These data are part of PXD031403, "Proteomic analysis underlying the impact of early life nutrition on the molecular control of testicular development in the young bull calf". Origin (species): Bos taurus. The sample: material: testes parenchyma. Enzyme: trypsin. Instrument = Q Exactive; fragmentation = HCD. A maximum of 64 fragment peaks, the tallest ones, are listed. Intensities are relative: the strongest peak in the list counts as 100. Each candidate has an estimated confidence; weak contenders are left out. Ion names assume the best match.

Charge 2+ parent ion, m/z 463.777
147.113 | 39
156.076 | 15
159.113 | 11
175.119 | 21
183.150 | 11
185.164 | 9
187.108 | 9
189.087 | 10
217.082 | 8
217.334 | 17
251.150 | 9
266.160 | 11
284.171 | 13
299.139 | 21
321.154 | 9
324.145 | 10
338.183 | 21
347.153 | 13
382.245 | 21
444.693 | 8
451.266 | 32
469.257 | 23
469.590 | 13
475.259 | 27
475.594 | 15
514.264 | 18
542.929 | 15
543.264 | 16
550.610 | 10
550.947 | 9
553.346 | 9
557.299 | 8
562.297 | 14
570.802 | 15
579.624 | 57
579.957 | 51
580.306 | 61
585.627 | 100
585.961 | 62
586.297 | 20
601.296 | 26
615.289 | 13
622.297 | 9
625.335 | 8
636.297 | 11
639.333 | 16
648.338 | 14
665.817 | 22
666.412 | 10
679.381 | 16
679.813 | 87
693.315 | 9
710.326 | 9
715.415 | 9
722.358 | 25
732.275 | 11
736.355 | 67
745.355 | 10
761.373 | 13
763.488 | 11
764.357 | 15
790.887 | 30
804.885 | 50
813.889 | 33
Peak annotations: y1+ (147.113), y2-NH3+ (187.108), y7++ (382.245), y5+ (553.346), y7+ (763.488)
Plausible peptides:
  YPIVHIGK, 0.90
Modified residues: none | Bond coverage: 3 of 7 | From protein: Procollagen-lysine,2-oxoglutarate 5-dioxygenase 2 (PLOD2, A7MB83) | Taxon: Bos taurus | Neutral mass: 925.539 Da | Order not fixed by the main ion series: P2-I3, V4-G7
Another precursor seems to contribute: KWHEEVEIYR [z=3] - y1+ (175.119), y2+ (338.183), y3+ (451.266), y4+ (580.306), y5+ (679.381), b5+ (710.326)